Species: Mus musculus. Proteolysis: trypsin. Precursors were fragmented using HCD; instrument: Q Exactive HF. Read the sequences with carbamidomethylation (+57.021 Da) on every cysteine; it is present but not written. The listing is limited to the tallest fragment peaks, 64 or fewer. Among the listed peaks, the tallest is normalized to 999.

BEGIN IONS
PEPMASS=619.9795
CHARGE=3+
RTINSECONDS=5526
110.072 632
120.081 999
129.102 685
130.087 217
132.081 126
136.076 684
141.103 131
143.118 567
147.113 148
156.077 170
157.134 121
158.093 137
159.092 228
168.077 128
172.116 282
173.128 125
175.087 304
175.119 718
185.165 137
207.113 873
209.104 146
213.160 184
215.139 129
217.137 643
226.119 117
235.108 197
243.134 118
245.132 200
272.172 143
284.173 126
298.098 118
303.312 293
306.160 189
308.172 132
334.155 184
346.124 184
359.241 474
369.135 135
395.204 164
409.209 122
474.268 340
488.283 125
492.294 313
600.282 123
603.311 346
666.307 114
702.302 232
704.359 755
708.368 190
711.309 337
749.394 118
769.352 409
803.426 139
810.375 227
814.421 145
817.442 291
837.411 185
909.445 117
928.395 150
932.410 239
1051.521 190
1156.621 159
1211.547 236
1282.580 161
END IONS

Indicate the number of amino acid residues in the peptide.
Peptide length = 16 residues.

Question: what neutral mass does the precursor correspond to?
A neutral mass of 1856.917 Da follows from (m/z − 1.00728) × 3.

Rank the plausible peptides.
SFVAHCPELLTEDAIR, confident

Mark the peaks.
110.072 -> immonium H, 120.081 -> immonium F, 158.093 -> y1-NH3, 175.119 -> y1, 207.113 -> a2, 235.108 -> b2, 308.172 -> int. VAH, 346.124 -> int. TED, 359.241 -> y3, 369.135 -> int. AHC, 474.268 -> y4, 603.311 -> y5, 702.302 -> b6, 704.359 -> y6, 817.442 -> y7, 928.395 -> b8, 1156.621 -> y10

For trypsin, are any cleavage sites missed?
Count: 0.